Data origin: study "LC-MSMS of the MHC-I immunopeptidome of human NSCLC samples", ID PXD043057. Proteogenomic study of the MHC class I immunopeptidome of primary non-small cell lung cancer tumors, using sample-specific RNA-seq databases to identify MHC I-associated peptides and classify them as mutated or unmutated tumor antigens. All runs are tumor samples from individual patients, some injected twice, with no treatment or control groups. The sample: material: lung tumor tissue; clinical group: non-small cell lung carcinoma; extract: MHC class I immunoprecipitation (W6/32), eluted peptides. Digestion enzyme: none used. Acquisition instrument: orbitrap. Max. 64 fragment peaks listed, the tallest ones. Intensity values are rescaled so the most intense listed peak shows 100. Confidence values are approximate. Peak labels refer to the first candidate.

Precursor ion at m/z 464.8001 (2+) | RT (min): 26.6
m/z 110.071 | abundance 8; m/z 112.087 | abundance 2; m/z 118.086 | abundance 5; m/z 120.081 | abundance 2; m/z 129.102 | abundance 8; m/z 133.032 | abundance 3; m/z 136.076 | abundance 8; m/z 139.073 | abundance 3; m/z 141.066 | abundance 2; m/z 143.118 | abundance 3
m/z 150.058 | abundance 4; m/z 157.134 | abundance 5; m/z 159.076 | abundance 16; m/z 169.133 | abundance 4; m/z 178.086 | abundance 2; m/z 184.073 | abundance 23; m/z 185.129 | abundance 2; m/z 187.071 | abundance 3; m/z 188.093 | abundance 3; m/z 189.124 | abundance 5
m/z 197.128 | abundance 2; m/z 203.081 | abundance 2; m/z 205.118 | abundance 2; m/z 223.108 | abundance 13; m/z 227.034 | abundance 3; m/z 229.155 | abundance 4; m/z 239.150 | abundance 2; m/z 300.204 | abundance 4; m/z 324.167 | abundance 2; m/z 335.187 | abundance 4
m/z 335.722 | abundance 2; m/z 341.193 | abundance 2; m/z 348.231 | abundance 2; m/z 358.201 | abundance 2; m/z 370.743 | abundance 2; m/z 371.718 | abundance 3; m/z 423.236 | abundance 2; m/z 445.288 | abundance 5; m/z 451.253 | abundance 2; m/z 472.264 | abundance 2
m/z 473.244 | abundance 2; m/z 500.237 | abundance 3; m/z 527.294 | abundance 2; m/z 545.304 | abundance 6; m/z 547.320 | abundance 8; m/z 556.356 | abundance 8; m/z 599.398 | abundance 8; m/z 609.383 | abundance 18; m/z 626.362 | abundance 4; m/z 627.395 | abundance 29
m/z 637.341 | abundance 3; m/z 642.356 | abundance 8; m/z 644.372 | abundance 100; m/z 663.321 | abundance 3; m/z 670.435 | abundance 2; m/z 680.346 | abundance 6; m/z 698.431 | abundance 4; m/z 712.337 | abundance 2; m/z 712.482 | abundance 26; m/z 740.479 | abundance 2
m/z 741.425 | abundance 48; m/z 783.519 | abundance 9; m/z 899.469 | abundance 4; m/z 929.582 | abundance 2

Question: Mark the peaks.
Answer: 118.09 (y1 +V), 189.12 (y2 +A), 556.36 (b5), 627.40 (b6 +A), 740.48 (b7 +I), 370.74 (b7^2), 239.15 (b2-NH3), 609.38 (b6-H2O), 599.40 (a6), 712.48 (a7), 112.09 (immonium R-NH3)

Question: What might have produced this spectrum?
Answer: VRTAKAIAV 0.99

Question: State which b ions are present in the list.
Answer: b5, b6 and b7.

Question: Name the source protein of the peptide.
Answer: Talin-1 (TLN1, Q9Y490), residues 1858 to 1866.